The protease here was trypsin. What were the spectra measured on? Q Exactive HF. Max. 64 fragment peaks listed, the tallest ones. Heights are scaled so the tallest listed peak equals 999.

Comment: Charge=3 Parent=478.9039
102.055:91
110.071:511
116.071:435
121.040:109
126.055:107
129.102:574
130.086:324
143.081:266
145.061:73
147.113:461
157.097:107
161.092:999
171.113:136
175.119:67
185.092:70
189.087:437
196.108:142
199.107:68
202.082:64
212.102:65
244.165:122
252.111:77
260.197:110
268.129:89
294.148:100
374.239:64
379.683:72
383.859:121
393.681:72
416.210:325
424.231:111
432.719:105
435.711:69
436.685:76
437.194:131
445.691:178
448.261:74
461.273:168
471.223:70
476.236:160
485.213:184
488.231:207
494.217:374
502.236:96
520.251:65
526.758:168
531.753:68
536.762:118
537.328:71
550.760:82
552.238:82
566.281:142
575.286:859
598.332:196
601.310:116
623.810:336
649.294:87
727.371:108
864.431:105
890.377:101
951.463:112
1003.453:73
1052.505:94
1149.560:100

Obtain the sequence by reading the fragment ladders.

For the precursor at m/z 478.9039 in charge state 3+, the neutral mass is 1433.690 Da.

y series read C-terminus first; origin at water plus a proton (19.018):
y1 147.113: +128.095 = K
y2 260.197: +113.084 = L/I
y3 374.239: +114.042 = N
y4 461.273: +87.034 = S
y5 598.332: +137.059 = H
y6 727.371: +129.039 = E
y7 864.431: +137.060 = H
y8 951.463: +87.032 = S
y9 1052.505: +101.042 = T
y10 1149.560: +97.055 = P
Remainder from the last y ion to MH+: 285.14 = a gap that could be E + R, or V + W

These singly charged ions give only part of the sequence: [gap 285.14]PTSHEHSNLK. I and L are not distinguished.

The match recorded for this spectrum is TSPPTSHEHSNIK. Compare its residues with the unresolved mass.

TSP weighs 285.132, for the gap of 285.14.
Peptide mass: 1433.690 Da (calculated).

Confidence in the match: high
Fragment assignments:
- imm E, 102.055
- imm H, 110.071
- y1-H2O, 129.102
- y1-NH3, 130.086
- y1, 147.113
- int(SP-CO), 157.097
- a2, 161.092
- int(PT-CO), 171.113
- int(SP), 185.092
- b2, 189.087
- int(PT), 199.107
- int(SN), 202.082
- y2, 260.197
- b3-H2O, 268.129
- y3, 374.239
- y10 3+, 383.859
- y11 3+, 416.210
- y7 2+, 432.719
- y4, 461.273
- y8 2+, 476.236
- int(PPTSH), 520.251
- y9 2+, 526.758
- int(PTSHE), 552.238
- y10-H2O 2+, 566.281
- y10 2+, 575.286
- y5, 598.332
- y11 2+, 623.810
- int(PPTSHE), 649.294
- y6, 727.371
- y7, 864.431
- y8, 951.463
- y9, 1052.505
- y10, 1149.560